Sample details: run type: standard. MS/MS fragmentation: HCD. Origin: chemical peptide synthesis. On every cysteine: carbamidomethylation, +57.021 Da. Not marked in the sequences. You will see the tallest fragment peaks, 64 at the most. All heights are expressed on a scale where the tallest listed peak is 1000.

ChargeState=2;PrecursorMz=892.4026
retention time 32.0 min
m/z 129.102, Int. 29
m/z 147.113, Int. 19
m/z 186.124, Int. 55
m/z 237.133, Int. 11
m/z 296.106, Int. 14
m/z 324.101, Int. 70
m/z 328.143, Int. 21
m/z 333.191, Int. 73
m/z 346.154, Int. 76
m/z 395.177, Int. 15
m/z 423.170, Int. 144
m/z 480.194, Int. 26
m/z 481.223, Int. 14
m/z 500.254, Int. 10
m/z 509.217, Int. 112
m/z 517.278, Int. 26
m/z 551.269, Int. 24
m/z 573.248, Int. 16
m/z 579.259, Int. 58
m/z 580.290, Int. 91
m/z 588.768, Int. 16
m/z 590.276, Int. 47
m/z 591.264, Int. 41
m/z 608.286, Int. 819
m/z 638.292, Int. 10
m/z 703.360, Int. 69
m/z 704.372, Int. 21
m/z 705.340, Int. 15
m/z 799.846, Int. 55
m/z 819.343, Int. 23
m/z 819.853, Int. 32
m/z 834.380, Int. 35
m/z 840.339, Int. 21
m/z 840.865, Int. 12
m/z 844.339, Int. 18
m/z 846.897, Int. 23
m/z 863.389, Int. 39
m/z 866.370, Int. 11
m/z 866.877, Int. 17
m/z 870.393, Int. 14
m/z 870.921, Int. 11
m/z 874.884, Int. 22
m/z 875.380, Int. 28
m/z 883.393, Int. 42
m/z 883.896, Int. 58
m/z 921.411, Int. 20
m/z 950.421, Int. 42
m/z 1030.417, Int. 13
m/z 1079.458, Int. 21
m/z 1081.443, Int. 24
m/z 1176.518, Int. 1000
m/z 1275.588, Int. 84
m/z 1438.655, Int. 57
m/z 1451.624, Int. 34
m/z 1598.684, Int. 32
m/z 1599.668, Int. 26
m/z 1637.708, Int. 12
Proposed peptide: GKCYVPESCPCIWK (secure, 99%)
Molecular formula: C78H118N20O22S3 | Calculated mass: 1782.7892 Da | Precursor mass error: +0.8 ppm | Share of listed intensity explained: 88% | Backbone bonds with an ion: 10 of 13
Assignments:
147.113,y1+
333.191,y2+
703.360,y5+
863.389,y6+
950.421,y7+
1079.458,y8+
1176.518,y9+
588.768,y9++
1275.588,y10+
638.292,y10++
1438.655,y11+
1598.684,y12+
799.846,y12++
186.124,b2+
346.154,b3+
509.217,b4+
608.286,b5+
705.340,b6+
834.380,b7+
921.411,b8+
1081.443,b9+
1451.624,b12+
1637.708,b13+
819.343,b13++
129.102,y1-H2O+
328.143,b3-H2O+
590.276,b5-H2O+
591.264,b5-NH3+
481.223,a4+
580.290,a5+
883.393,precursor-H2O++
883.896,precursor-NH3++
296.106,internal-CY-CO
324.101,internal-CY
423.170,internal-CYV